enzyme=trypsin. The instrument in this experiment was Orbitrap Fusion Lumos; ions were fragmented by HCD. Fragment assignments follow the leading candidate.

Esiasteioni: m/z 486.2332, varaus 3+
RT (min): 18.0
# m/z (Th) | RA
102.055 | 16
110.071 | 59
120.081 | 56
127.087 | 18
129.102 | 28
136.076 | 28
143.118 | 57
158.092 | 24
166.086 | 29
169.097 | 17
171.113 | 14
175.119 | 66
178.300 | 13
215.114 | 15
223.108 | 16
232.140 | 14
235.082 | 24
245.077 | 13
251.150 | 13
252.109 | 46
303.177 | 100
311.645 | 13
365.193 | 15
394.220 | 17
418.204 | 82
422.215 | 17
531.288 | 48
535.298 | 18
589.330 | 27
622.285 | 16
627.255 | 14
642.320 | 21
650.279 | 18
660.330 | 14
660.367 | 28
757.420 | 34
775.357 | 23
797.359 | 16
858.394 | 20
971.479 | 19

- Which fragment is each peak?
  - 175.119: y1 +R
- 232.140: y2 +G
- 303.177: y3 +A
- 418.204: y4 +D
- 531.288: y5 +L
- 660.330: y6 +E
- 775.357: y7 +D
- 171.113: b2 +AV
- 422.215: b4 +NH
- 535.298: b5 +L
- 797.359: b7 +M[+15.9949]D
- 158.092: y1-17
- 215.114: y2-17
- 642.320: y6-18
- 858.394: y8-64
- 971.479: y9-64
- 143.118: a2
- 394.220: a4
- 245.077: int(DE)
- 251.150: int(HL)
- 252.109: int(NH)
- 365.193: int(NHL)
- 102.055: imm. E
- 110.071: imm. H

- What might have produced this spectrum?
  AVNHLM[+15.9949]DELDAGR
Certainty: 99%

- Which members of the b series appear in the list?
  b2, b4, b5 and b7.

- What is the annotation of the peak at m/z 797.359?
  m/z 797.359 is labelled b7, which refers to the first 7 residues (AVNHLMD), charge 1+.